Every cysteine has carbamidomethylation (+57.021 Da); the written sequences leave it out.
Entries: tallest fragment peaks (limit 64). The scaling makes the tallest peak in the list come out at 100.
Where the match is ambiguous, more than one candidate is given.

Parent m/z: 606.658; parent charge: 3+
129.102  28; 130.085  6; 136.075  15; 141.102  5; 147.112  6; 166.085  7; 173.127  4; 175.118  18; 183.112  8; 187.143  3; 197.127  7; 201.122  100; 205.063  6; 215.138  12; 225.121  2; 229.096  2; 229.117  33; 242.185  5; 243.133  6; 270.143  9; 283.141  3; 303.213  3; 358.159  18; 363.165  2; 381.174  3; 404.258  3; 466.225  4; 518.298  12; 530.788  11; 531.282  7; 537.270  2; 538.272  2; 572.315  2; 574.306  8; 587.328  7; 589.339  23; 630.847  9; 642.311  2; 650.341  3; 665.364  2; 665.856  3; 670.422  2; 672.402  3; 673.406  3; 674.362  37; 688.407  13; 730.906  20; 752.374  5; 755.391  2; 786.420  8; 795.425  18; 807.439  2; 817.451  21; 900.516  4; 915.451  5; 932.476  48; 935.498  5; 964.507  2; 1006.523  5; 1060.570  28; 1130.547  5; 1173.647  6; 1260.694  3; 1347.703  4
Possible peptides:
1) DLEISSLKDEVANTKR	99%
Modifications: none; Molecular formula: C76H132N22O29; Intensity explained: 72%; Bond coverage: 14 of 15; Source protein: GOLIM4 (MEDL_21314, A0A8S3RPS2); Protein positions: 135-150; Observed mass: 1816.952 Da
Ion assignments:
y1: 175.118
a2: 201.122
internal LE-CO: 215.138
internal LE-H2O: 225.121
b2: 229.117
internal LK: 242.185
internal LE: 243.133
y2: 303.213
b3: 358.159
y3: 404.258
y4: 518.298
y9++: 530.788
y5-NH3: 572.315
y10++: 587.328
y5: 589.339
y11++: 630.847
y12++: 674.362
y6: 688.407
y13++: 730.906
y14-H2O++: 786.420
y14++: 795.425
y7: 817.451
y8-NH3: 915.451
y8: 932.476
y9: 1060.570
b10: 1130.547
y10: 1173.647
y11: 1260.694

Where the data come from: Taxonomy: Mytilus edulis. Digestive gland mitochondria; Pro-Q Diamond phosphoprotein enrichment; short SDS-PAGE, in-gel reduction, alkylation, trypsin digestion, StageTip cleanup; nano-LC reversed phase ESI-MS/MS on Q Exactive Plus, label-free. Experimental condition: material: digestive gland mitochondria; extract: phosphoprotein enrichment; treatment: hypoxia-reoxygenation (10 min anoxia, 15 min reoxygenation). The digest was prepared with trypsin.